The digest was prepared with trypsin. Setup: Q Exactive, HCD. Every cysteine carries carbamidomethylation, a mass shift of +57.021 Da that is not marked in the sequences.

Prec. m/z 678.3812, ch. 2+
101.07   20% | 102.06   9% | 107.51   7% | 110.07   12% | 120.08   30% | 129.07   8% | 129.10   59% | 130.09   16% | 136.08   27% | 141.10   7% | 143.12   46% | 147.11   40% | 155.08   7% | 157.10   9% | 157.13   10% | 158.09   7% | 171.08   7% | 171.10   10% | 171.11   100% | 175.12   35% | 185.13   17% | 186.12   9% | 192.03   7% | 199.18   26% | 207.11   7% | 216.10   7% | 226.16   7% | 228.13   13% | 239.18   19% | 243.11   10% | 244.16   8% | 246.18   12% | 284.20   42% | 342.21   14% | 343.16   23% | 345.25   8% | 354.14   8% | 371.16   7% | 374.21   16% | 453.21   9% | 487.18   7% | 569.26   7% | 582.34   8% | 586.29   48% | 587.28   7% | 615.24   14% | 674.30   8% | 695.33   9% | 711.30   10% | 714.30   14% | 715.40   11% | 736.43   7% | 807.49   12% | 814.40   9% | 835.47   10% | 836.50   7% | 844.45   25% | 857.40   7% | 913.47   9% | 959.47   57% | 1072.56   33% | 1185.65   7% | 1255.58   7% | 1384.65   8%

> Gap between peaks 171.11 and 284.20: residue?
That is a gap of 113.09, so it matches leucine or isoleucine (L/I) (residue mass 113.08).

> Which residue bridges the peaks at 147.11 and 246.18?
The interval measures 99.07 and matches valine (V), residue mass 99.07.

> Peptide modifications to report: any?
No.

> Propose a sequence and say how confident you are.
VALLDENNQLVK (99%)

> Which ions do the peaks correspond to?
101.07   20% Imm-Q | 102.06   9% Imm-E | 107.51   7% ? | 110.07   12% ? | 120.08   30% ? | 129.07   8% ? | 129.10   59% y1-H2O | 130.09   16% y1-NH3 | 136.08   27% ? | 141.10   7% ? | 143.12   46% a2 | 147.11   40% y1 | 155.08   7% ? | 157.10   9% ? | 157.13   10% ? | 158.09   7% ? | 171.08   7% ? | 171.10   10% ? | 171.11   100% b2 | 175.12   35% ? | 185.13   17% ? | 186.12   9% ? | 192.03   7% ? | 199.18   26% ? | 207.11   7% ? | 216.10   7% ? | 226.16   7% ? | 228.13   13% ? | 239.18   19% ? | 243.11   10% ? | 244.16   8% ? | 246.18   12% y2 | 284.20   42% b3 | 342.21   14% ? | 343.16   23% ? | 345.25   8% ? | 354.14   8% ? | 371.16   7% ? | 374.21   16% ? | 453.21   9% ? | 487.18   7% ? | 569.26   7% ? | 582.34   8% ? | 586.29   48% ? | 587.28   7% ? | 615.24   14% ? | 674.30   8% ? | 695.33   9% ? | 711.30   10% ? | 714.30   14% ? | 715.40   11% y6 | 736.43   7% ? | 807.49   12% ? | 814.40   9% ? | 835.47   10% ? | 836.50   7% ? | 844.45   25% y7 | 857.40   7% ? | 913.47   9% ? | 959.47   57% y8 | 1072.56   33% y9 | 1185.65   7% y10 | 1255.58   7% ? | 1384.65   8% ?

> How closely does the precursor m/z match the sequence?
The error is +1.6 ppm, given a calculated m/z of 678.3801.